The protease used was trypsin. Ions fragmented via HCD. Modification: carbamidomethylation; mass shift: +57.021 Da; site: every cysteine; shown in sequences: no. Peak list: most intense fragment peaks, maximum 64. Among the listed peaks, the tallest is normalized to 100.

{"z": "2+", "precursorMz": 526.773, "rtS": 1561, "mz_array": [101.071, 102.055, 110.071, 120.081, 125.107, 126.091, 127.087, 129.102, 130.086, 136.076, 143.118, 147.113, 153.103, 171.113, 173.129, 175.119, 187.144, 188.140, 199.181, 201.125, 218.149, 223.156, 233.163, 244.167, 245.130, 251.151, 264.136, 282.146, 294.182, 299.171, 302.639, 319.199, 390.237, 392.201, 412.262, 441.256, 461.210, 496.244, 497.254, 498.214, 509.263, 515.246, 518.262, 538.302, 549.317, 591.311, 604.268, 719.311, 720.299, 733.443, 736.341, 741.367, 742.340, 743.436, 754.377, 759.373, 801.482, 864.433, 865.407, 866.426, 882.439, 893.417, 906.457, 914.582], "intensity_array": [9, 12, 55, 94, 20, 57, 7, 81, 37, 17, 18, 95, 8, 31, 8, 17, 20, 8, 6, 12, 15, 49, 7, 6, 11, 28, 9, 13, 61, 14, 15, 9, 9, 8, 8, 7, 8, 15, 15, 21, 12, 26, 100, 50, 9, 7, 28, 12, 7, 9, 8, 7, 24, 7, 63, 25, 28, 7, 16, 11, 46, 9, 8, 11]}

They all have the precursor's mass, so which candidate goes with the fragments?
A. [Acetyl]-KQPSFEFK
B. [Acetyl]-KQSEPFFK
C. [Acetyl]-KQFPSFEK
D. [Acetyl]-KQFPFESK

B - [Acetyl]-KQSEPFFK.

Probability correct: 99%
Interpreted peaks: 147.11 [y1] | 294.18 [y2] | 538.30 [y4] | 754.38 [y6] | 882.44 [y7] | 171.11 [b1] | 299.17 [b2] | 515.25 [b4] | 759.37 [b6] | 129.10 [y1-H2O] | 130.09 [y1-NH3] | 864.43 [y7-H2O] | 865.41 [y7-NH3] | 282.15 [b2-NH3] | 742.34 [b6-NH3] | 143.12 [a1] | 518.26 [precursor-NH3 2+] | 245.13 [internal-PF] | 101.07 [immonium Q] | 102.06 [immonium E] | 120.08 [immonium F]